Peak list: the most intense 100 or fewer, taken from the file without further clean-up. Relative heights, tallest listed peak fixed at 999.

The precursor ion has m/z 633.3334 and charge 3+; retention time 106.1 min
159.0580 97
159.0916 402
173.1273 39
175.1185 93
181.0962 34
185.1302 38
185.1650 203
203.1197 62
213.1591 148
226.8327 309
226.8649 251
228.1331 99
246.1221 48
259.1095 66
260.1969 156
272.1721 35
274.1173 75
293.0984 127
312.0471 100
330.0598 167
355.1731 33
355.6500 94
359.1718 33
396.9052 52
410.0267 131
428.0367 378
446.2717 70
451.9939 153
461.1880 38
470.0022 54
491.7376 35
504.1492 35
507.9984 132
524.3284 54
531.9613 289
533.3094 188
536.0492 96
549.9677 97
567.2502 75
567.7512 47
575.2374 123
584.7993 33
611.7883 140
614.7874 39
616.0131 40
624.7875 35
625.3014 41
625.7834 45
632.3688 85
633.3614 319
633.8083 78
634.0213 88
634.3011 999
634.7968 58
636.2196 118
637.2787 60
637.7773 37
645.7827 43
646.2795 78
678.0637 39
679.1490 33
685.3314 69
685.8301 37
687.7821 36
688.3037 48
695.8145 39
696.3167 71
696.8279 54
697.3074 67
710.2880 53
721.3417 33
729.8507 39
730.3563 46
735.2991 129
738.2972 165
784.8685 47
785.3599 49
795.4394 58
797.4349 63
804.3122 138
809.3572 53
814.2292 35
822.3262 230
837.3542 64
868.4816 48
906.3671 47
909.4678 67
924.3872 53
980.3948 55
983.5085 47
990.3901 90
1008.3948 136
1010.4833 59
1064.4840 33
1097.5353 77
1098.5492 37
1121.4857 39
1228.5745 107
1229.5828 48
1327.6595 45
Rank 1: VLVQMVMNDASWHLVR
Posterior probability: 98%
Close rivals: nothing close
Mods: none; Theoretical neutral mass: 1896.9702 Da; Matched intensity: 16%; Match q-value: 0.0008; Source protein: Transcription termination/antitermination protein NusG (nusG, P0AFG1); Organism: Escherichia coli; Precursor neutral mass: 1896.978 Da; Cleavage: one end was not made by the enzyme
Explained peaks: 159.09 = imm(W), 175.12 = y1+, 185.17 = a2+, 213.16 = b2+, 524.33 = y4+, 614.79 = y10++, 721.34 = y12-NH3++, 729.85 = y12++, 730.36 = y12++ isotope, 784.87 = y13-H2O++, 785.36 = y13-NH3++, 797.43 = y6+, 868.48 = y7+, 983.51 = y8+, 1097.54 = y9+, 1228.57 = y10+, 1229.58 = y10+ isotope, 1327.66 = y11+

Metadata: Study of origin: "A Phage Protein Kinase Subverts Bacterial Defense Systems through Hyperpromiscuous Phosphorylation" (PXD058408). The specimen is from Escherichia coli. Digestion enzyme: trypsin. Dissociation method: HCD.